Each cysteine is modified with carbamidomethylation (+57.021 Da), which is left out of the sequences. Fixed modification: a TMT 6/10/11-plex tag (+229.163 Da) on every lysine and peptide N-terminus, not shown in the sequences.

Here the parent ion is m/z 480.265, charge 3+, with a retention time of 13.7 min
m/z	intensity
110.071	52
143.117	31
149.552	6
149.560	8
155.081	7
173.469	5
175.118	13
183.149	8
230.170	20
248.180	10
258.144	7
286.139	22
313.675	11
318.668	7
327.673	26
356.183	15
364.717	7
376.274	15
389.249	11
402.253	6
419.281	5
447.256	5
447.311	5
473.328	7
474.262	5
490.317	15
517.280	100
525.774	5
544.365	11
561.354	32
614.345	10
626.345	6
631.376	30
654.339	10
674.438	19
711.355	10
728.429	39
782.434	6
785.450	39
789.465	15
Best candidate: TADHGPLELTR, high
Chemical formula: C59[13C]4H104N17[15N]O20 | Share of listed intensity explained: 63% | Bond coverage: 7 of 10 | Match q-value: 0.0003 | Protein match: Phosphatidylinositol 4-kinase (CTHT_0029460, G0S858) | Location: 575-585 | Species: Chaetomium thermophilum | Residues the ladder does not order: T1-A2, L7-E8, L9-T10
Marked peaks:
immonium H: 110.07
internal GP: 155.08
y1: 175.12
tag ion: 230.17
b4-H2O++: 318.67
b4++: 327.67
b5++: 356.18
y6++: 364.72
y3: 389.25
b2: 402.25
precursor-H2O+++: 474.26
b3: 517.28
b8++: 525.77
y5-NH3: 614.35
a4: 626.35
y5: 631.38
b4: 654.34
b5: 711.36
y6: 728.43
y7: 785.45

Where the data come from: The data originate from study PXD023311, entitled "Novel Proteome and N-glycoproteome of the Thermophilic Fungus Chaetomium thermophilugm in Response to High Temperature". Source organism: Thermochaetoides thermophila. The sample: strain: CGMCC 3.17990; material: mycelium; medium: CCM medium; time: 3 days growth; temperature: 30, 50 and 55 °C mixed in one TMT set; fraction: 11. Protein digestion was performed with trypsin. Fragmentation: HCD; instrument: Q Exactive Plus.